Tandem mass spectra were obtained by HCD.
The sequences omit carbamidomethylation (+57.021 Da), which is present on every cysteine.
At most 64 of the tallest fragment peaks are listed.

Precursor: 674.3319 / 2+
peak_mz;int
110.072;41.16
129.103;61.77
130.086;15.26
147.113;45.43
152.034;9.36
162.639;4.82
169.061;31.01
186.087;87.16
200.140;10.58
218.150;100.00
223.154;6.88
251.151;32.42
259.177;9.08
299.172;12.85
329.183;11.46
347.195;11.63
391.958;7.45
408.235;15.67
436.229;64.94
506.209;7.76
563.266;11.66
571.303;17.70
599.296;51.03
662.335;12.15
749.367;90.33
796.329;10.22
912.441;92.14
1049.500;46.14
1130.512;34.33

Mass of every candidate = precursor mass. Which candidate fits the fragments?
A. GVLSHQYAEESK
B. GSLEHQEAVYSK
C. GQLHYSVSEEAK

Pick C, GQLHYSVSEEAK.

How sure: 0.99
Fragment annotation: 110.072 -> immonium H, 129.103 -> y1-H2O, 130.086 -> y1-NH3, 147.113 -> y1, 169.061 -> b2-NH3, 186.087 -> b2, 200.140 -> y2-H2O, 218.150 -> y2, 223.154 -> internal LH-CO, 251.151 -> internal LH, 299.172 -> b3, 329.183 -> y3-H2O, 347.195 -> y3, 408.235 -> a4, 436.229 -> b4, 563.266 -> y5, 571.303 -> a5, 599.296 -> b5, 662.335 -> y6, 749.367 -> y7, 912.441 -> y8, 1049.500 -> y9, 1130.512 -> b10